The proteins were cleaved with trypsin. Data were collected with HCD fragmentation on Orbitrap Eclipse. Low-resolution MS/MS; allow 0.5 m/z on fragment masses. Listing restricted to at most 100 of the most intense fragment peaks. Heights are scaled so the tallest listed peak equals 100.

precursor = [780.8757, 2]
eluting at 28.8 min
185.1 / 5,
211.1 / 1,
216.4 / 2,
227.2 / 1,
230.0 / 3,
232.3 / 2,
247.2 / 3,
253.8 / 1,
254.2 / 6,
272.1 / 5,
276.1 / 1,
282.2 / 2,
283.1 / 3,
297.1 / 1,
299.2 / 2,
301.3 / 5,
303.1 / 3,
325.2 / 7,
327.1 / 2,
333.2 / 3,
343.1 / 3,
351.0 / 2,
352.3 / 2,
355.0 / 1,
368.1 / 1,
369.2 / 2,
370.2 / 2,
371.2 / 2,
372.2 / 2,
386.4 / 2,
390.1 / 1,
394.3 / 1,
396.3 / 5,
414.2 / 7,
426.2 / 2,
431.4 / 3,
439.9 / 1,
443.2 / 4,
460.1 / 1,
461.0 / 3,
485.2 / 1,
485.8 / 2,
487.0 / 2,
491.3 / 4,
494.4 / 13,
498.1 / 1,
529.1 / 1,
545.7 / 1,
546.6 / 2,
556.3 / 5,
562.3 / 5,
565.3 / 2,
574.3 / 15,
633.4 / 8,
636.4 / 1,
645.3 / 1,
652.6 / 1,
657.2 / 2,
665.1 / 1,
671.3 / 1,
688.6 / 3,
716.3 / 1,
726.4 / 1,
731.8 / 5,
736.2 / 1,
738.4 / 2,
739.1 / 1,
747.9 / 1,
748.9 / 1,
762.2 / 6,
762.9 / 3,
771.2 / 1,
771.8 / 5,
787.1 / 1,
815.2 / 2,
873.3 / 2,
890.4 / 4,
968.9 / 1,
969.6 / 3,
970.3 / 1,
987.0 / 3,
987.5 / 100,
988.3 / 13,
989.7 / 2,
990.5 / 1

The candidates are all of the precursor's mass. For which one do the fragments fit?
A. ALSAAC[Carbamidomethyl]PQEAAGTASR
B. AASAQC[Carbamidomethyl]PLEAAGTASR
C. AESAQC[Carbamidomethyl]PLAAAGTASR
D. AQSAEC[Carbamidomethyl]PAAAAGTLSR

A

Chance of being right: 99%
Peak annotations:
ion	m/z
y3	333.2
y5	491.3
y6	562.3
y7	633.4
y9	890.4
y10	987.5
y10^2	494.4
b2	185.1
b3	272.1
b4	343.1
b5	414.2
b6	574.3
b3-18	254.2
b4-18	325.2
b5-18	396.3
b6-18	556.3
y10 isotope	988.3